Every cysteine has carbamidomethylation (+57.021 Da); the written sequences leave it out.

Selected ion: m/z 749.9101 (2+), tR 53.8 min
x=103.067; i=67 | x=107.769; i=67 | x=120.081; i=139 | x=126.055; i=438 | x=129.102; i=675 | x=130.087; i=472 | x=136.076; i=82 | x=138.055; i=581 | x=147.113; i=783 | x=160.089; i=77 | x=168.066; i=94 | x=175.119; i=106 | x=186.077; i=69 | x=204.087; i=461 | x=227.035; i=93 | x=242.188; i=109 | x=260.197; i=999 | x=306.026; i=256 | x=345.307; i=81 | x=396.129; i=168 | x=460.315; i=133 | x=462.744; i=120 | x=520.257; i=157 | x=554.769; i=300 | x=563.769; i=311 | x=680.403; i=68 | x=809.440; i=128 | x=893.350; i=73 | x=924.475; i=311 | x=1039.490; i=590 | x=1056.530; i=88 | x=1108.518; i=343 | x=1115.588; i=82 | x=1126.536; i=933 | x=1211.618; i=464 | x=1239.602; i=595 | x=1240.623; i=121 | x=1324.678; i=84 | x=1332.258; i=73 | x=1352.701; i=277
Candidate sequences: unknown

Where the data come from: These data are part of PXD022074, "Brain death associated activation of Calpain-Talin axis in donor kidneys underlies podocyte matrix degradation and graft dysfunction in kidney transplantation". Source species: Homo sapiens. Biopsies homogenised in RIPA with inhibitors; pools of five per outcome separated by SDS-PAGE, lanes cut into horizontal slices, in-gel reduction, alkylation and trypsin digestion; nano-UHPLC-MS/MS on Q Exactive HF, label-free. Sample conditions: run type: fraction series; material: kidney cortex biopsy, pooled; fraction: gel slice 24. Proteins were cut into peptides with trypsin. Acquired on Q Exactive HF.